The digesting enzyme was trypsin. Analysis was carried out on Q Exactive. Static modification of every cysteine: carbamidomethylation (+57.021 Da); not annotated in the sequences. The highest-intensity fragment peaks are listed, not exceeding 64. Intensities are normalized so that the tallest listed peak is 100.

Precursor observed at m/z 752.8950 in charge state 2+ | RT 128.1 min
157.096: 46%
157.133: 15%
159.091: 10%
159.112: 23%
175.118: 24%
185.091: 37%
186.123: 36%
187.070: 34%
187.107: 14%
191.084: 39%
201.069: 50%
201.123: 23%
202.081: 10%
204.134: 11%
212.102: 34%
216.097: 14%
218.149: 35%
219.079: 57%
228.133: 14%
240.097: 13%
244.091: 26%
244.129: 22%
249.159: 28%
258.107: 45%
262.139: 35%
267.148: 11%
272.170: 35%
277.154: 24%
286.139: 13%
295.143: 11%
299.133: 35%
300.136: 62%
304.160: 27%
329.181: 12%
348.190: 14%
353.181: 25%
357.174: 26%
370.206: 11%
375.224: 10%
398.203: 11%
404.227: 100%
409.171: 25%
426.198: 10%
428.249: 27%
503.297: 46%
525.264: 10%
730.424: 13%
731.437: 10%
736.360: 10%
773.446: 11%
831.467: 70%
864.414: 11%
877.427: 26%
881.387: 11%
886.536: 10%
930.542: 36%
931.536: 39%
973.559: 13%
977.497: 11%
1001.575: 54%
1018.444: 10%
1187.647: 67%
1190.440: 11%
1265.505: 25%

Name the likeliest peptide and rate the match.
MSVAEGVTNLVWAK [very strong, 99%]

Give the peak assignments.
218.149: y_2
404.227: y_3
503.297: y_4
730.424: y_6
831.467: y_7
930.542: y_8
1187.647: y_11
219.079: b_2
201.123: y_2-NH3
201.069: b_2-H2O
300.136: b_3-H2O
191.084: a_2
240.097: internal-AEG-H2O
258.107: internal-AEG
286.139: internal-EGV
329.181: internal-TNL
357.174: internal-VAEG
428.249: internal-VTNL
159.091: Imm-W

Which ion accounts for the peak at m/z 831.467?
That peak, m/z 831.467, is y_7: the last 7 residues (TNLVWAK), charge 1+.

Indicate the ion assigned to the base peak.
The annotation at m/z 404.227 is y_3, which stands for the last 3 residues (WAK), charge 1+.

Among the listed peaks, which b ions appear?
b2.

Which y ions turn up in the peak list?
y2, y3, y4, y6, y7, y8 and y11.